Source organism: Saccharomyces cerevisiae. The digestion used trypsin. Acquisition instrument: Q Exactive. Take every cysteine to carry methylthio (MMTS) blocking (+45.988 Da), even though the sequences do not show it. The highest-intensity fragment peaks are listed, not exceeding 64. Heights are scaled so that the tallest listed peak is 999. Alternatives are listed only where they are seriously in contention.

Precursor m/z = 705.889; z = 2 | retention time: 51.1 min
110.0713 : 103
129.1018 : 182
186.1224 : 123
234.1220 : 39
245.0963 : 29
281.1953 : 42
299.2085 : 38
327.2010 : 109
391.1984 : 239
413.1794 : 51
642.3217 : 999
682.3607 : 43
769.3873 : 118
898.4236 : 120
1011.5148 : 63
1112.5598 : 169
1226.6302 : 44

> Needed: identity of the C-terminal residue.
R, that is, arginine.

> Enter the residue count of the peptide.
12 residues in total.

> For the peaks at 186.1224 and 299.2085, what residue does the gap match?
A difference of 113.0861 is observed; it matches leucine or isoleucine (L/I), residue mass 113.0841.

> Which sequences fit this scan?
GKITLESHEIQR - 99%

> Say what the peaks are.
682.3607 → y5
769.3873 → y6
898.4236 → y7
1011.5148 → y8
1112.5598 → y9
186.1224 → b2
299.2085 → b3
281.1953 → b3-H2O
110.0713 → H immonium

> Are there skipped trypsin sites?
The chain stayed uncut after K2, which makes 1.